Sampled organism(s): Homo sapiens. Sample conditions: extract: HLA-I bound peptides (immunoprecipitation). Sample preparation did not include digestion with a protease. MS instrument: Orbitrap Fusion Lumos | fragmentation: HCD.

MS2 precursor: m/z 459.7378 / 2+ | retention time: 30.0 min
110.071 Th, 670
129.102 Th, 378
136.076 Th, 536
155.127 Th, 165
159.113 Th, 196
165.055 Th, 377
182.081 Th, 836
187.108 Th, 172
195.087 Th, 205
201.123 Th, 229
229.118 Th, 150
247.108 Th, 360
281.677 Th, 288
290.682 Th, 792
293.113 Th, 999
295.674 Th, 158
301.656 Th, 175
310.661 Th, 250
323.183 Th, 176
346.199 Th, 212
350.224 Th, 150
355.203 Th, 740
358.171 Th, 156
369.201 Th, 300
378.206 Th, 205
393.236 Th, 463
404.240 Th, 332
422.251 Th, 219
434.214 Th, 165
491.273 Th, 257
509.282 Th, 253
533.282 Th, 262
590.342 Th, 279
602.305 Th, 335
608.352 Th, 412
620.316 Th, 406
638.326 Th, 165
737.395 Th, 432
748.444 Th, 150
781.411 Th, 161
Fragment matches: 182.081: y1 | 781.411: y7 | 195.087: b2 | 323.183: b3 | 422.251: b4 | 509.282: b5 | 608.352: b6 | 737.395: b7 | 369.201: b7^2 | 293.113: y2-H2O | 404.240: b4-H2O | 491.273: b5-H2O | 590.342: b6-H2O | 295.674: b6-H2O^2 | 159.113: internal VS-CO | 187.108: internal VS | 201.123: internal VE-CO | 229.118: internal VE | 110.071: imm H | 136.076: imm Y
First choice: HGKVSVEY (very strong)
Modified residues: none
Share of listed intensity explained: 53%
Bond coverage: 7 of 7
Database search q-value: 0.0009
Protein match: Ribosomal RNA small subunit methyltransferase NEP1 (EMG1, Q92979)
Position in protein: 205-212
Species: Homo sapiens
Order not fixed by the main ion series: none